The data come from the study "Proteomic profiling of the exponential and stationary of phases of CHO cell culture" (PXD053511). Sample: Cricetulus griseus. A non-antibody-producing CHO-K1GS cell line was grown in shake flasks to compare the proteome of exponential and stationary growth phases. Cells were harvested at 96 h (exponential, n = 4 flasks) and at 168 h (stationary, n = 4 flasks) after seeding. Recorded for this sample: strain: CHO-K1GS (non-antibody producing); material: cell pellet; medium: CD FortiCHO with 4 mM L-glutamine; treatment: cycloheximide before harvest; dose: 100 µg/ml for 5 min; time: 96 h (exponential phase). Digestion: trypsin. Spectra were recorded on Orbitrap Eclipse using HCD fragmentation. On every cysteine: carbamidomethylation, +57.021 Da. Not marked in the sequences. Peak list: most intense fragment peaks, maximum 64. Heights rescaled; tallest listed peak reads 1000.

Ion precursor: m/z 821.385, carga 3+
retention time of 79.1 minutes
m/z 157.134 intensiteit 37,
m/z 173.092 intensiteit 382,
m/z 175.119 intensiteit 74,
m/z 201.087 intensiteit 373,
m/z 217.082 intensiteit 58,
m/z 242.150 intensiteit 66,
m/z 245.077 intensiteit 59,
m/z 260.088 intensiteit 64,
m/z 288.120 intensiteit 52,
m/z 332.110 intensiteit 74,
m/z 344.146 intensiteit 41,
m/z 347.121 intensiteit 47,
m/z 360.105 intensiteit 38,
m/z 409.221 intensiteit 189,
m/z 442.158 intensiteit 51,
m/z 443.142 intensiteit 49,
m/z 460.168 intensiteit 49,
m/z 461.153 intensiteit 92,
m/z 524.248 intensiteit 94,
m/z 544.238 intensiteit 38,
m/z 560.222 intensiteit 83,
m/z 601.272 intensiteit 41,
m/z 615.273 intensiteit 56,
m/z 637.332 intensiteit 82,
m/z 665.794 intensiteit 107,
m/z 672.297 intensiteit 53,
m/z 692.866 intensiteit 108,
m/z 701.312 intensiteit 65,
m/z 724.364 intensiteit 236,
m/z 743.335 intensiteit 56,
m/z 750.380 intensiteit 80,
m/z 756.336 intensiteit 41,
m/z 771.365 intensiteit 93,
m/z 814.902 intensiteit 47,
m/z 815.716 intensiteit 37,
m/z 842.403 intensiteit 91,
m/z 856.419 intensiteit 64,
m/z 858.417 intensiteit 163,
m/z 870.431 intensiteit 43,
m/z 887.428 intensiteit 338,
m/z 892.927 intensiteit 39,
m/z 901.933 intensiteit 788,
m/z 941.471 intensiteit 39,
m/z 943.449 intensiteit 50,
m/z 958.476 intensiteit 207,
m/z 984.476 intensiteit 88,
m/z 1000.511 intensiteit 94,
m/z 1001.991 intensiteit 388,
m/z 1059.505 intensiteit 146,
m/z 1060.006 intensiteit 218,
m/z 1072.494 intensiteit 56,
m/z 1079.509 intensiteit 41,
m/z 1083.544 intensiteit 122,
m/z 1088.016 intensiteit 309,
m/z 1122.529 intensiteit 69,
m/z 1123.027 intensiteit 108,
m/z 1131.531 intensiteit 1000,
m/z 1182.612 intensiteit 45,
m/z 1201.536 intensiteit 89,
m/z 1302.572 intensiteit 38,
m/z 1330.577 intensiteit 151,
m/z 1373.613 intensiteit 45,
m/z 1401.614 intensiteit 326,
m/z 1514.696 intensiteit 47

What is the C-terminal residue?
R = arginine.

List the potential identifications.
#1 AESGDSISSEDRDLLYSIDAYR (prob. 99%)

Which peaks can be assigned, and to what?
173.09 → a2
175.12 → y1
201.09 → b2
217.08 → internal-ES
245.08 → internal-ED
260.09 → internal-SGD
288.12 → b3
332.11 → internal-SED
347.12 → internal-SGDS
409.22 → y3
442.16 → b5-H2O
460.17 → b5
524.25 → y4
637.33 → y5
692.87 → y11(2+)
724.36 → y6
750.38 → y12(2+)
814.90 → y13(2+)
815.72 → parent-NH3(3+)
858.42 → y14(2+)
887.43 → y7
892.93 → y15-H2O(2+)
901.93 → y15(2+)
958.48 → y16(2+)
1000.51 → y8
1001.99 → y17(2+)
1059.51 → y18(2+)
1060.01 → y18(2+) isotope
1079.51 → y19-NH3(2+)
1088.02 → y19(2+)
1122.53 → y20-H2O(2+)
1123.03 → y20-NH3(2+)
1131.53 → y20(2+)

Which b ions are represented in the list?
b2, b3 and b5.